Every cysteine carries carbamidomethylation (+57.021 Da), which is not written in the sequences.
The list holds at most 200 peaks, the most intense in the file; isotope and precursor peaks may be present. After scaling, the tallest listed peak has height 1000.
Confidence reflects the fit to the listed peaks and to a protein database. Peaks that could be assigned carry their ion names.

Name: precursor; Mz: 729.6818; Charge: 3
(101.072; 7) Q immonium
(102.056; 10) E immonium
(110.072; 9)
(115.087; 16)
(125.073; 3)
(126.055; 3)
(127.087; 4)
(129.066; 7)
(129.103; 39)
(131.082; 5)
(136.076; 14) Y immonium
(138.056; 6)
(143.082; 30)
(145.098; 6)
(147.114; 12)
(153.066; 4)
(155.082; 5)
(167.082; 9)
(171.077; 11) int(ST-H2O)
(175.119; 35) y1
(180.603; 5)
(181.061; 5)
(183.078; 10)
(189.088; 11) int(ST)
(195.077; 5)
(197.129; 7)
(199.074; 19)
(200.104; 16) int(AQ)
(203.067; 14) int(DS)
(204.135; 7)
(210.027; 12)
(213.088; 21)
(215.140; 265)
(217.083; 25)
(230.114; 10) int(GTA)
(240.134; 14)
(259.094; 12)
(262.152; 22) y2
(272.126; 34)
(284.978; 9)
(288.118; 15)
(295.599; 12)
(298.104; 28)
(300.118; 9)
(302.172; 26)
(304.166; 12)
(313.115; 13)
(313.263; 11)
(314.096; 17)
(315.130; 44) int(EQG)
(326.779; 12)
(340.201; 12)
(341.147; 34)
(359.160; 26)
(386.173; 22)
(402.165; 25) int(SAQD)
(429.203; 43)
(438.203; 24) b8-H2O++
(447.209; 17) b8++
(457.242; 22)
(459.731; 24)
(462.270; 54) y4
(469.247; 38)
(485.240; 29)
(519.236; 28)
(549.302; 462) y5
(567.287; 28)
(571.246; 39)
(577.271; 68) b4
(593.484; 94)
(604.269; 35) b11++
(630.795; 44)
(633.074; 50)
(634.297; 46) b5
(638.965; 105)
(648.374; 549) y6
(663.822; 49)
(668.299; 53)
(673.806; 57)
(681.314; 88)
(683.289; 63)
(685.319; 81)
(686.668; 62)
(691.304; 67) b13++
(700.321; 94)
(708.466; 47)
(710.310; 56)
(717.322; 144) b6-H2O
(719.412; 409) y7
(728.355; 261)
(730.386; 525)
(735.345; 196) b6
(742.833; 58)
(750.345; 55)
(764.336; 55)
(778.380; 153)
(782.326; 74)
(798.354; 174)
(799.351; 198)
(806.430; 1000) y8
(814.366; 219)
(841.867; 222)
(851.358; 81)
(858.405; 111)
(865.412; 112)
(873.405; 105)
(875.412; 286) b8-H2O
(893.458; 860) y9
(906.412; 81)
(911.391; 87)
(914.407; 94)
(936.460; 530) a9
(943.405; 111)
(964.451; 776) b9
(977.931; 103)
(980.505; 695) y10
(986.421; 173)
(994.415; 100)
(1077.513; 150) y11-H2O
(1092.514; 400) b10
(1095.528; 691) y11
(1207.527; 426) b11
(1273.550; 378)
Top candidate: YREQGTASAQDSSSAVSTVSR, very high
PTMs: none
Chemical formula: C87H143N29O37
Calculated monoisotopic mass: 2186.0200 Da
Explained intensity: 59%
Bond coverage: 15 of 20
Organism: Toxoplasma gondii
Observed mass: 2186.024 Da

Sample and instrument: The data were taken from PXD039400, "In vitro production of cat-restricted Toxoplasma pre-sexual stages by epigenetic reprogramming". Species in the dataset: Homo sapiens and Toxoplasma gondii RH. Conditions of this sample: strain: RH AP2XII-1 mAID / AP2XI-2 mAID; material: infected human foreskin fibroblast cells; genotype: AP2XII-1 and AP2XI-2 conditional double knockdown (auxin-inducible degron); treatment: indole-3-acetic acid (AP2 depletion); time: 48 h; medium: DMEM with 10% fetal bovine serum. Cleaved with trypsin. Tandem mass spectra were obtained on Q Exactive HF.